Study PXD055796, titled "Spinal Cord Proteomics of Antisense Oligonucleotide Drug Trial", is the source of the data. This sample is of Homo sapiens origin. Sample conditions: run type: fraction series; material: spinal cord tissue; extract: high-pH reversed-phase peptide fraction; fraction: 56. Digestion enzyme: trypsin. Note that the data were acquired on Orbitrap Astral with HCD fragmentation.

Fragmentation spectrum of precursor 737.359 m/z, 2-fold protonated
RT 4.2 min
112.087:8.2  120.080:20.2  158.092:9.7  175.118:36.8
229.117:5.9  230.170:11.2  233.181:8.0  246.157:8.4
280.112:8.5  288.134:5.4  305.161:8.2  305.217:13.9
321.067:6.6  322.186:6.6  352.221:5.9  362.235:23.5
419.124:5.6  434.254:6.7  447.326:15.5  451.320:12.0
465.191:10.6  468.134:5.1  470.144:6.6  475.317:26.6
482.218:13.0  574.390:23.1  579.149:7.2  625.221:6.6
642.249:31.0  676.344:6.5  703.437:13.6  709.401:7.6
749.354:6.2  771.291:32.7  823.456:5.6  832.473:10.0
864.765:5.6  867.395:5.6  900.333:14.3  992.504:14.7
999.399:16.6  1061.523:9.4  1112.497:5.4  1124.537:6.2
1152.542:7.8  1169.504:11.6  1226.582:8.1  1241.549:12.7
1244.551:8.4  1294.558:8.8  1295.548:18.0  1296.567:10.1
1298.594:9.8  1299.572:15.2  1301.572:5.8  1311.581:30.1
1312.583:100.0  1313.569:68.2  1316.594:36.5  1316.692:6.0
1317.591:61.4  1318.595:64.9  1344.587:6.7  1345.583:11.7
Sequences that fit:
1. [+304.2071]-GIVEEC[+57.0215]C[+57.0215]FR (99%)
Molecular formula: C56[13C]7H101N15[15N]2O19S2
Calculated mass: 1472.7077 Da
Intensity explained: 38%
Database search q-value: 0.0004
Protein: Insulin-like growth factor 2 (IGF2, P01344)
Location: 65-73
Marked peaks:
112.087:8.2(imm R-17)  120.080:20.2(imm F)  158.092:9.7(y1-17)  175.118:36.8(y1)
229.117:5.9(?)  230.170:11.2(?)  233.181:8.0(?)  246.157:8.4(?)
280.112:8.5(?)  288.134:5.4(?)  305.161:8.2(y2-17)  305.217:13.9(tag ion)
321.067:6.6(?)  322.186:6.6(y2)  352.221:5.9(?)  362.235:23.5(b1)
419.124:5.6(internal EEC[+57.0215])  434.254:6.7(?)  447.326:15.5(a2)  451.320:12.0(?)
465.191:10.6(y3-17)  468.134:5.1(internal C[+57.0215]C[+57.0215]F)  470.144:6.6(?)  475.317:26.6(b2)
482.218:13.0(y3)  574.390:23.1(b3)  579.149:7.2(?)  625.221:6.6(y4-17)
642.249:31.0(y4)  676.344:6.5(?)  703.437:13.6(b4)  709.401:7.6(?)
749.354:6.2(?)  771.291:32.7(y5)  823.456:5.6(?)  832.473:10.0(b5)
864.765:5.6(?)  867.395:5.6(?)  900.333:14.3(y6)  992.504:14.7(b6)
999.399:16.6(y7)  1061.523:9.4(?)  1112.497:5.4(y8)  1124.537:6.2(a7)
1152.542:7.8(b7)  1169.504:11.6(?)  1226.582:8.1(?)  1241.549:12.7(?)
1244.551:8.4(?)  1294.558:8.8(?)  1295.548:18.0(?)  1296.567:10.1(?)
1298.594:9.8(?)  1299.572:15.2(?)  1301.572:5.8(?)  1311.581:30.1(?)
1312.583:100.0(?)  1313.569:68.2(?)  1316.594:36.5(?)  1316.692:6.0(?)
1317.591:61.4(?)  1318.595:64.9(?)  1344.587:6.7(?)  1345.583:11.7(?)